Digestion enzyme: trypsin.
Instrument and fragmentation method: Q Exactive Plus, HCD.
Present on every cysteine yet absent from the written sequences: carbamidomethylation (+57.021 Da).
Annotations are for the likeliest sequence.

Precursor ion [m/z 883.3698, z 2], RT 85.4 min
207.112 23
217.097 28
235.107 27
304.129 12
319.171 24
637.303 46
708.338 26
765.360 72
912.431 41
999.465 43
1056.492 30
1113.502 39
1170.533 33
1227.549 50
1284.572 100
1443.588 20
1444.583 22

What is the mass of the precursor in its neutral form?
The expression (m/z − 1.00728) × 2 evaluates to 1764.725 Da.

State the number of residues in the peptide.
The peptide has 20 residues.

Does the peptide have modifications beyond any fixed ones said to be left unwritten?
No modifications to list.

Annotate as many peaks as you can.
319.171 y3, 637.303 y7, 708.338 y8, 765.360 y9, 912.431 y10, 999.465 y11, 1056.492 y12, 1113.502 y13, 1170.533 y14, 1227.549 y15, 1284.572 y16, 1444.583 y17, 235.107 b2, 217.097 b2-H2O, 304.129 b3-H2O, 207.112 a2

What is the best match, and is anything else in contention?
FSSCGGGGGSFGAGGGFGSR - 99%

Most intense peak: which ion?
The ion at m/z 1284.572 is y16, corresponding to the last 16 residues (GGGGGSFGAGGGFGSR), charge 1+.

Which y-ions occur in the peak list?
y3, y7, y8, y9, y10, y11, y12, y13, y14, y15, y16 and y17.

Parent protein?
Keratin, type II cytoskeletal 1 (KRT1, P04264), residues 46 to 65.